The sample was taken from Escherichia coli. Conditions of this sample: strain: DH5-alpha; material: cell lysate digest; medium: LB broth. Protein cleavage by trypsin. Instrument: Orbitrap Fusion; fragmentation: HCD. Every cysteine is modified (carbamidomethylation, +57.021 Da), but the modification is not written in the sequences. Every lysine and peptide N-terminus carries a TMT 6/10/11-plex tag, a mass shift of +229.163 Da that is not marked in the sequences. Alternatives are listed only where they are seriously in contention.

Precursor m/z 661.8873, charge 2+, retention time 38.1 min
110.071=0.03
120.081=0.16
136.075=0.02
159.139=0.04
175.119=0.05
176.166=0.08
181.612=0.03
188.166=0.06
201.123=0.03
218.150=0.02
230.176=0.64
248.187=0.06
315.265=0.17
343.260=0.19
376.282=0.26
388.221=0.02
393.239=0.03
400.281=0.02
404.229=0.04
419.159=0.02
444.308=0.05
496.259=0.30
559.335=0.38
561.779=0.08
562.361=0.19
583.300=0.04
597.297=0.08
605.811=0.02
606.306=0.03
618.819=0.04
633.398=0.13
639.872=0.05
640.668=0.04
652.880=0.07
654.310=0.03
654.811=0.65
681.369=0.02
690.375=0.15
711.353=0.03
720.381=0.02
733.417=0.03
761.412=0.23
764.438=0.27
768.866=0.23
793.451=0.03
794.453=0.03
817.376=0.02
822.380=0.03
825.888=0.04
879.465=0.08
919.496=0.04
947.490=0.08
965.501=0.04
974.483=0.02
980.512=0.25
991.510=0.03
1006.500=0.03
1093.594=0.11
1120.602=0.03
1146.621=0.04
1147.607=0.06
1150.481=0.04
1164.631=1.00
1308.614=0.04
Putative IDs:
1) ITDMAWK (confident, 99%)
Modified residues: only the fixed ones | Calculated mass: 1321.7470 Da | Backbone bonds with an ion: 6 of 6 | Organism: Escherichia coli | Measured neutral mass: 1321.760 Da
Explained peaks: a1 (315.265) | b1 (343.260) | y1 (376.282) | b2 (444.308) | b3 (559.335) | y2 (562.361) | y3 (633.398) | p-H2O++ (652.880) | b4 (690.375) | a5 (733.417) | b5 (761.412) | y4 (764.438) | y5 (879.465) | a6 (919.496) | b6 (947.490) | y6 (980.512)